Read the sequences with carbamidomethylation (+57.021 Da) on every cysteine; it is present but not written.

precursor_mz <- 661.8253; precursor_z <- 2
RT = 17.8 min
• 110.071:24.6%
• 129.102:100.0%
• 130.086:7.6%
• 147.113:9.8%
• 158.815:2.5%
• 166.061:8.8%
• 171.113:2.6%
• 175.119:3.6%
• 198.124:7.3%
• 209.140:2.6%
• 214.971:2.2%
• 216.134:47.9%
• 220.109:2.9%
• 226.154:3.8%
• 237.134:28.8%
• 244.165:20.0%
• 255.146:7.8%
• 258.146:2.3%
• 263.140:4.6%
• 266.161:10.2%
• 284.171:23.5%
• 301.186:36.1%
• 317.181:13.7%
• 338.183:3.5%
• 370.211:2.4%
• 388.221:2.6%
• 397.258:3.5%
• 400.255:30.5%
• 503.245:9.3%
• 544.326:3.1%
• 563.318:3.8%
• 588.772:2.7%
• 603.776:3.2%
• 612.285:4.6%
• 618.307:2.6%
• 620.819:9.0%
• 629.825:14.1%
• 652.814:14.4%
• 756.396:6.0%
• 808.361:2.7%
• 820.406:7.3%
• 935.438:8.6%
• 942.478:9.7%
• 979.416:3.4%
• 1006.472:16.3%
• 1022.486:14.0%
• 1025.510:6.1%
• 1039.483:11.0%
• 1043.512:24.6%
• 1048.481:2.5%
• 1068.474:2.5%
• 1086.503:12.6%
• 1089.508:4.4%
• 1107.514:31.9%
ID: SKTADM[+15.9949]EFLHK (high)
Precursor mass error: +1.8 ppm
Backbone bonds with an ion: 9 of 10
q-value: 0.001
Peak labels: H immonium at 110.07, y1-H2O+ at 129.10, y1-NH3+ at 130.09, y1+ at 147.11, b2-H2O+ at 198.12, b2+ at 216.13, y2-H2O+ at 266.16, y2+ at 284.17, int. KTA at 301.19, b3+ at 317.18, b4-H2O+ at 370.21, b4+ at 388.22, y3+ at 397.26, b5+ at 503.25, y4+ at 544.33, b10++ at 588.77, y10++ at 618.31, parent-CH4SO++ at 629.83, parent-H2O++ at 652.81, y6+ at 820.41, y7+ at 935.44, y8+ at 1006.47, b9+ at 1039.48, y9-CH4SO+ at 1043.51, y9-H2O+ at 1089.51, y9+ at 1107.51

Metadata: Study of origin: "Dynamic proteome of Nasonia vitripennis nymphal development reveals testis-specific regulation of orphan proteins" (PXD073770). Source species: Nasonia vitripennis. Digestion: trypsin. Measurements were performed with Q Exactive HF as the instrument.